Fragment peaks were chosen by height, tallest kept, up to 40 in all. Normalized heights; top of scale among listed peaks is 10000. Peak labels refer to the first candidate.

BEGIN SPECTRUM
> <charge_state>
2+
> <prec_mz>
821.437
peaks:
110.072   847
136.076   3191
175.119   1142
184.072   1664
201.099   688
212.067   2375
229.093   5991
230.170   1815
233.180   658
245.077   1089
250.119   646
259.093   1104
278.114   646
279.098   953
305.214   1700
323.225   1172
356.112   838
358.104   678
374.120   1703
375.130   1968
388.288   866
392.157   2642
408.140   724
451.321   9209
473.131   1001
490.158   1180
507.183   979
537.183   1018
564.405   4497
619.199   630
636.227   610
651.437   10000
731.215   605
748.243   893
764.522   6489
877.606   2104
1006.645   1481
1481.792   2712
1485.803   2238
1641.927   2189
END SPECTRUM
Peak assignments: y1 +K(+304.21) at 451.321, y2 +L at 564.405, y3 +S at 651.437, y4 +I at 764.522, y5 +I at 877.606, y6 +E at 1006.645, b2 +NN at 229.093, b3 +Y at 392.157, b4 +D at 507.183, b5 +E at 636.227, b2-NH3 at 212.067, b3-NH3 at 375.130, b4-NH3 at 490.158, b5-NH3 at 619.199, b6-NH3 at 748.243, a2 at 201.099, internal DE at 245.077, internal NY-CO at 250.119, internal EE at 259.093, internal NY at 278.114, internal YD at 279.098, internal DEE-H2O at 356.112, internal DEE at 374.120, internal YDE at 408.140, internal YDEE at 537.183, Y immonium at 136.076, intact tag at 305.214
Ranked matches:
1) NNYDEEIISLK(+304.21), probability 99%
Formula: C66[13C]7H117N15[15N]2O25
Matched intensity: 79%
Backbone bonds with an ion: 9 of 10
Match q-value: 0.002
Source protein: Desmoplakin (DSP, P15924)
Position in protein: 1353-1363
Species: Homo sapiens
Observed mass: 1640.859 Da
Order not fixed by the main ion series: none

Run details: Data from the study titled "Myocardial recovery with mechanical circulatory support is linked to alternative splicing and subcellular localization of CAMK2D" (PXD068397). Species: Homo sapiens. Enzymatic digestion was performed using trypsin. MS instrument: Q Exactive HF-X. Charge deconvolution was applied to those fragments whose charge was readable.